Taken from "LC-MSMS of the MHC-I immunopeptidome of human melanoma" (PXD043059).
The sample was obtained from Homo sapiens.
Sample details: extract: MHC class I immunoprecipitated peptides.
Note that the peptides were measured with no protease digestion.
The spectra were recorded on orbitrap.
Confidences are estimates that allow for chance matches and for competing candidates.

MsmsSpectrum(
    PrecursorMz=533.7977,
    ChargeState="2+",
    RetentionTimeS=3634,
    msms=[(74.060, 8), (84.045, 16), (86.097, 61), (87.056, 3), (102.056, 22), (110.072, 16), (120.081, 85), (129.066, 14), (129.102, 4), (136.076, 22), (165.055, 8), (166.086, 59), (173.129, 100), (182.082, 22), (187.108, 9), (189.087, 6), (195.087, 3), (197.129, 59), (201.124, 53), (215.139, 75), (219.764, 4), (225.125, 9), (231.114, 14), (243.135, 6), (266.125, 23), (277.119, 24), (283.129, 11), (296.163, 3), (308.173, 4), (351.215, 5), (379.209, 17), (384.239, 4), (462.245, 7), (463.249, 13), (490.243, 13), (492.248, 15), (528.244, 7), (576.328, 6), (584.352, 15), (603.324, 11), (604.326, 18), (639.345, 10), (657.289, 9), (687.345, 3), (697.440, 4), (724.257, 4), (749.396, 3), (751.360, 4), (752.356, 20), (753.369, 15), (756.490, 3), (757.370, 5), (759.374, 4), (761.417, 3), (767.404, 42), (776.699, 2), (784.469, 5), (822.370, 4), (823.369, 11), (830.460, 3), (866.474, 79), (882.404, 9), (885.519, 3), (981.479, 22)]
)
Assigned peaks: y(1) at 182.08; y(2) at 283.13; y(5) at 639.35; y(6) at 767.40; y(7) at 866.47; b(2) at 201.12; b(5) at 584.35; b(6) at 697.44; b(7) at 784.47; b(8) at 885.52; y(6)-H2O at 749.40; a(2) at 173.13; internal-VQR at 384.24; Imm-T at 74.06; Imm-Q-NH3 at 84.05; Imm-L/I at 86.10; Imm-Y at 136.08
Candidate: SLVQRISTY (confidence 0.99)
Modifications: none
Precursor mass error: -0.9 ppm
Share of listed intensity explained: 40%
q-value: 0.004
Neutral mass: 1065.581 Da
Stretches of unproven order: S1-L2